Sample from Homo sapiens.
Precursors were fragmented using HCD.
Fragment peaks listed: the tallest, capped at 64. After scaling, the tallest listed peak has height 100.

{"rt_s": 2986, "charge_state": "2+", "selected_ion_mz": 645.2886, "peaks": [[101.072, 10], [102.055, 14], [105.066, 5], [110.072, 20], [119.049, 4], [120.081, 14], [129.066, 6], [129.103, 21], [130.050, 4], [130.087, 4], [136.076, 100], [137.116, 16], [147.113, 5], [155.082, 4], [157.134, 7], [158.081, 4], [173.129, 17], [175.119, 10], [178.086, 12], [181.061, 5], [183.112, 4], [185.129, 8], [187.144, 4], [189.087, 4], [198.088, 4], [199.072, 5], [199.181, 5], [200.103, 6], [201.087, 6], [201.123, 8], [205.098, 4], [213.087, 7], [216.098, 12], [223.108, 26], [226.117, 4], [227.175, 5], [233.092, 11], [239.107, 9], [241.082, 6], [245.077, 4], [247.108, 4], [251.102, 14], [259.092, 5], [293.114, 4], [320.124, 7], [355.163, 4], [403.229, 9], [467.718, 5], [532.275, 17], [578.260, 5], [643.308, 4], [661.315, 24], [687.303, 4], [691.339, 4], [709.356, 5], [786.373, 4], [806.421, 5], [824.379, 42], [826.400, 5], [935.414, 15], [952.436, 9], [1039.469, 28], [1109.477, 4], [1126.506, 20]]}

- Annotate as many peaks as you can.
  imm(Q) = 101.072, imm(E) = 102.055, imm(Y) = 136.076, internal SQ-H2O = 198.088, internal SQ = 216.098, a2 = 223.108, b2-H2O = 233.092, internal EE-H2O = 241.082, b2 = 251.102, internal EE = 259.092, internal YE = 293.114, b3-H2O = 320.124, y3 = 403.229, y7-H2O²⁺ = 467.718, y4 = 532.275, internal YEER = 578.260, y5-H2O = 643.308, y5 = 661.315, y6 = 824.379, y7-NH3 = 935.414, y7 = 952.436, y8 = 1039.469, y9-NH3 = 1109.477, y9 = 1126.506

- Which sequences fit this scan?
  YSSQYEERLD
ID confidence: confident, 99%

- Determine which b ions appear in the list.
  b2.

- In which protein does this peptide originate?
  Protein CASP (CUX1, Q13948), residues 571 to 580.

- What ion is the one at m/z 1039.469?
  You are looking at y8 at m/z 1039.469, which corresponds to the last 8 residues (SQYEERLD), charge 1+.

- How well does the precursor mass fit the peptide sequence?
  The theoretical value, m/z 645.2859, yields a relative error of +4.3 ppm.